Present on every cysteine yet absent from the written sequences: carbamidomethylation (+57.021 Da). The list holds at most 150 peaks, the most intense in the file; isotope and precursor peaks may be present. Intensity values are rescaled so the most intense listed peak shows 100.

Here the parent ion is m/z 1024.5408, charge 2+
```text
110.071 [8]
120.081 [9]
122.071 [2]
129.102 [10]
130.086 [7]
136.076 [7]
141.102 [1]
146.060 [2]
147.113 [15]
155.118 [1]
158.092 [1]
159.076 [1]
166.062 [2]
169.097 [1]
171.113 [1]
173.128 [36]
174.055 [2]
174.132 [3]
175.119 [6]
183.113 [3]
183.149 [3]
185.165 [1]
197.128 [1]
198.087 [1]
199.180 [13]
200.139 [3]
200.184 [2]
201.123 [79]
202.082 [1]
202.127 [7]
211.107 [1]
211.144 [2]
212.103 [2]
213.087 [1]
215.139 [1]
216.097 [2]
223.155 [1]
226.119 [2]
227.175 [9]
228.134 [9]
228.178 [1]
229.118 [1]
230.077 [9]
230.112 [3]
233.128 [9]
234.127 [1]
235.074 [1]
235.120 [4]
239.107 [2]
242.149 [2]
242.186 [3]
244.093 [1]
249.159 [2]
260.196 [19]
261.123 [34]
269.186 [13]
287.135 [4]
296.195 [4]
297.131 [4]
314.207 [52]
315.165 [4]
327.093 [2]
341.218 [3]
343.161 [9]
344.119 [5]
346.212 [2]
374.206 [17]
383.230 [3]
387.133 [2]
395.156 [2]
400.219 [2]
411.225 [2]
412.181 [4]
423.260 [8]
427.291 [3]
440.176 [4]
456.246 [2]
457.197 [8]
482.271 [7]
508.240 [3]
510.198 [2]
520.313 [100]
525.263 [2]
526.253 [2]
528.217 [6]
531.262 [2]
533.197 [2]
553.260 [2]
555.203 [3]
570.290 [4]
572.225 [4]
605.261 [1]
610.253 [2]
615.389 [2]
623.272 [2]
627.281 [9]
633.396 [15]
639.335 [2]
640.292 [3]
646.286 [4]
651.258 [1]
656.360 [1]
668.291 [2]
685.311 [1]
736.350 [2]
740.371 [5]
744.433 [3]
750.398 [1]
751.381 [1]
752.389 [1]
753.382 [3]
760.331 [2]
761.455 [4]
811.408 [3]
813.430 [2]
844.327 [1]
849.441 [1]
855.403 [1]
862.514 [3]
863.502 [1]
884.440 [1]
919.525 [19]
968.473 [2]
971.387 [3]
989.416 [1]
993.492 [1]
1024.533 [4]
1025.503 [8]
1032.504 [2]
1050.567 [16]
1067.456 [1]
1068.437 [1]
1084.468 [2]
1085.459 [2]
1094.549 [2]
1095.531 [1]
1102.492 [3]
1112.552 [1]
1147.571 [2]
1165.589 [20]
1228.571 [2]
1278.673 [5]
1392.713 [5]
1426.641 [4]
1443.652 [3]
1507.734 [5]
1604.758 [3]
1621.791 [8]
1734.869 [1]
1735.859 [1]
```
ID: SLIINDNLDMGTQLPYIK - very likely; alternatively SLIINDNLDMGTQIPYIK - long shot
Modifications: none
Theoretical neutral mass: 2047.0660 Da
Mass error: +0.5 ppm
Share of listed intensity explained: 72%
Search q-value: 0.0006
Precursor neutral mass: 2047.067 Da
Residues whose order the peaks leave open: S1-L2, G11-T12
Peaks accounted for, assuming the first:
ion	m/z
y1-H2O+	129.102
y1-NH3+	130.086
immonium Y	136.076
y1+	147.113
int(GT)	159.076
a2+	173.128
a2+ isotope	174.132
b2-H2O+	183.113
int(LP-CO)	183.149
int(LI-CO)	199.180
int(IN-CO)	200.139
int(LI-CO) isotope	200.184
b2+	201.123
int(ND-CO)	202.082
b2+ isotope	202.127
int(LP)	211.144
int(TQ-H2O)	212.103
int(LI)	227.175
int(IN)	228.134
int(LI) isotope	228.178
int(LD)	229.118
int(ND)	230.077
int(TQ)	230.112
int(PY-CO)	233.128
int(QL)	242.149
y2-H2O+	242.186
y2+	260.196
int(PY)	261.123
int(GTQ)	287.135
b3-H2O+	296.195
b3+	314.207
int(IIN)	341.218
int(IND)	343.161
int(NDN)	344.119
int(LPY)	374.206
int(GTQL)	400.219
y3+	423.260
b4+	427.291
int(IIND)	456.246
y4+	520.313
y5+	633.396
b6-NH3+	639.335
b6+	656.360
y6-NH3+	744.433
b7-H2O+	752.389
b7-NH3+	753.382
y6+	761.455
y8+	919.525
prec++	1024.533
y9+	1050.567
y10-H2O+	1147.571
y10+	1165.589
y11+	1278.673
y12+	1392.713
y13+	1507.734
y14-NH3+	1604.758
y14+	1621.791
y15+	1734.869
y15+ isotope	1735.859

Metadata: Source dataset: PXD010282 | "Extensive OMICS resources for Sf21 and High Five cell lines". Species in the dataset: Spodoptera frugiperda and Trichoplusia ni. Sample conditions: strain: Sf21; material: cells; extract: tryptic peptides, high pH reversed-phase prefractionated; method: MaxQuant Andromeda peak list, HCD FTMS. For digestion, trypsin was used. The peak lists were processed by MaxQuant, which moves fragments of known charge to their 1+ m/z.